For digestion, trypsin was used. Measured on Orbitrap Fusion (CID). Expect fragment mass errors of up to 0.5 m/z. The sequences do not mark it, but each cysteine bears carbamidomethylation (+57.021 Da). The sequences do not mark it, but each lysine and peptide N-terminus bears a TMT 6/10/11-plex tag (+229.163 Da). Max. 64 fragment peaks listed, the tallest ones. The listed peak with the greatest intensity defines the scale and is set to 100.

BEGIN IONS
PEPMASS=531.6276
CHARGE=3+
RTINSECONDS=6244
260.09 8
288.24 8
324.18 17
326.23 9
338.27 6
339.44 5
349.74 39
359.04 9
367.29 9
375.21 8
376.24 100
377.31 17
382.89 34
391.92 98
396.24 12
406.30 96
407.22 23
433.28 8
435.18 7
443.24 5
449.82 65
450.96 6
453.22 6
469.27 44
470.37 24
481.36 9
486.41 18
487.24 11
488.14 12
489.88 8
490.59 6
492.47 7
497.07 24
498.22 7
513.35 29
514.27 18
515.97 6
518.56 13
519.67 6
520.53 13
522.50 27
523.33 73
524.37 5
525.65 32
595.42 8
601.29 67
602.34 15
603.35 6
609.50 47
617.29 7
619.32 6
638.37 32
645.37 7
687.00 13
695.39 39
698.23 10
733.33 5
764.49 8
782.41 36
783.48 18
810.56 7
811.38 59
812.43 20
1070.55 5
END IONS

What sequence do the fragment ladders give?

Given a precursor m/z of 531.6276 and a charge of 3+, the neutral mass equals 1591.861 Da.

The y ladder begins at 19.018 (water plus a proton) and is read from the C-terminus:
y1 376.24: +357.22 = K(+229.16)
y2 523.33: +147.09 = F
y3 638.37: +115.04 = D
y4 695.39: +57.02 = G
y5 782.41: +87.02 = S
The last y ion falls 810.46 short of MH+, which corresponds to an open gap

b fragments, read from the N-terminus, starting with one proton (1.007):
b? 486.41: +485.40 = a mass that would fit Q + Q, after taking off the terminal +229.16
b? 601.29: +114.88 = D
b? 698.23: +96.94 = P
b? 811.38: +113.15 = L/I
b? 1070.55: +259.17 = a gap, perhaps C(+57.02) + V, or M + Q
Final b -> MH+ less water: 504.31 = a gap, perhaps F + K(+229.16), or K(+229.16) + M(+15.99)

Together the steps give [485.40]DPLSGDFK, with each open stretch written as its mass. L = Leu or Ile.

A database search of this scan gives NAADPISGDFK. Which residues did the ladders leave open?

(+229.16)-NAA accounts for the 485.40 gap (calc. 485.280).
Calculated mass 1591.861 Da; observed 1591.861 Da.

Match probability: 0.99
What each peak is:
376.24  y1
523.33  y2
638.37  y3
695.39  y4
782.41  y5
391.92  y5++
497.07  y7++
486.41  b3
601.29  b4
698.23  b5
349.74  b5++
811.38  b6
406.30  b6++
449.82  b7++
1070.55  b9
609.50  b10++
764.49  y5-H2O
469.27  b8-H2O++ or b3-NH3
525.65  prec-H2O+++
377.31  y1 isotope
524.37  y2 isotope
602.34  b4 isotope
783.48  y5 isotope
812.43  b6 isotope